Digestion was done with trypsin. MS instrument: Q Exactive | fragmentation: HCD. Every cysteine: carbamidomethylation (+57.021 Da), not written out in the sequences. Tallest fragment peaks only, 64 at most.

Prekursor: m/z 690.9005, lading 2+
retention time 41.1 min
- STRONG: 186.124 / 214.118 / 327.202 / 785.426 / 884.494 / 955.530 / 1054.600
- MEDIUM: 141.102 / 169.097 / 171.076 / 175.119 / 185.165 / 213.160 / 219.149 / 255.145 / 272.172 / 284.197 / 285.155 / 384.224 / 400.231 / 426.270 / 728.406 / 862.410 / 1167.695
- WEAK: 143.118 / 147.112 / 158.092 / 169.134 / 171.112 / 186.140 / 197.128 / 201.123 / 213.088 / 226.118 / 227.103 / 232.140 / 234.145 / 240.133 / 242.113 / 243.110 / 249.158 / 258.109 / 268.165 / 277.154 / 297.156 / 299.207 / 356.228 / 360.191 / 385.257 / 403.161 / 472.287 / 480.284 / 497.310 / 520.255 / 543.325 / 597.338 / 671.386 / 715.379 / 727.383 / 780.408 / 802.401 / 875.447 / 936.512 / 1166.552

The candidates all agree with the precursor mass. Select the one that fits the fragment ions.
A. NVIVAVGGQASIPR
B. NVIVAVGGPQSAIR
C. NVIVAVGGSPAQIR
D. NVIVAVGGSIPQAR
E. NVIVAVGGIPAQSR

Select A (NVIVAVGGQASIPR).

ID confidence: very high, 99%
Fragment matches:
mz,ion
143.118,int(VA-CO)
158.092,y(1)-NH3+
171.112,int(VA)
175.119,y(1)+
185.165,int(VI-CO)
186.124,a(2)+
201.123,int(SI)
213.160,int(VI)
214.118,b(2)+
243.110,int(GGQ)
255.145,y(2)-NH3+
272.172,y(2)+
284.197,int(IVA)
285.155,int(AVGG)
299.207,a(3)+
327.202,b(3)+
385.257,y(3)+
426.270,b(4)+
472.287,y(4)+
480.284,b(5)-NH3+
497.310,b(5)+
543.325,y(5)+
671.386,y(6)+
728.406,y(7)+
785.426,y(8)+
884.494,y(9)+
955.530,y(10)+
1054.600,y(11)+